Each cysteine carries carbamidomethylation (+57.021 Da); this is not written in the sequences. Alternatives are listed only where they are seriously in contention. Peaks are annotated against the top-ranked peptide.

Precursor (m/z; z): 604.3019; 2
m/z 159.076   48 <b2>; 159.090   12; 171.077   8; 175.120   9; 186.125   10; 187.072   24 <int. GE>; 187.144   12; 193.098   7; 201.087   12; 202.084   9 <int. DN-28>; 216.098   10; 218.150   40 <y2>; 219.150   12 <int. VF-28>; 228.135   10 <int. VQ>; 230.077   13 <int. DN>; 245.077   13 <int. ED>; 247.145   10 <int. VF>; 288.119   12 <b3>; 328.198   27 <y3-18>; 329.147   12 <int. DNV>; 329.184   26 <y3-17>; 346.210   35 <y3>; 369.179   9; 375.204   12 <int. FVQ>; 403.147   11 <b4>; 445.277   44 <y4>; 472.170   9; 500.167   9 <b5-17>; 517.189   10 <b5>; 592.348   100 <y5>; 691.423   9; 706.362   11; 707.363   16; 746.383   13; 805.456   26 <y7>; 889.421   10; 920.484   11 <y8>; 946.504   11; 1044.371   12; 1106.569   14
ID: TGEDNVFVQAK
Probability correct: 99%
Formula: C52H82N14O19; Theoretical neutral mass: 1206.5881 Da; Precursor mass error: +1.0 ppm; Source protein: Plastid lipid-associated protein/fibrillin conserved domain-containing protein (THAPSDRAFT_9524, B8CBK4); Protein positions: 292-302; Stretches of unproven order: T1-G2, A10-K11

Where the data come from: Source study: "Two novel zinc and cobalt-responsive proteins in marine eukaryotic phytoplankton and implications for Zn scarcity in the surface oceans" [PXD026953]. Sample conditions: organism: Thalassiosira pseudonana; strain: CCMP1335; material: whole cells; treatment: cobalt added (no zinc); time: log phase; medium: EDTA-buffered trace metal seawater medium. Protein cleavage by trypsin. Instrument: Q Exactive.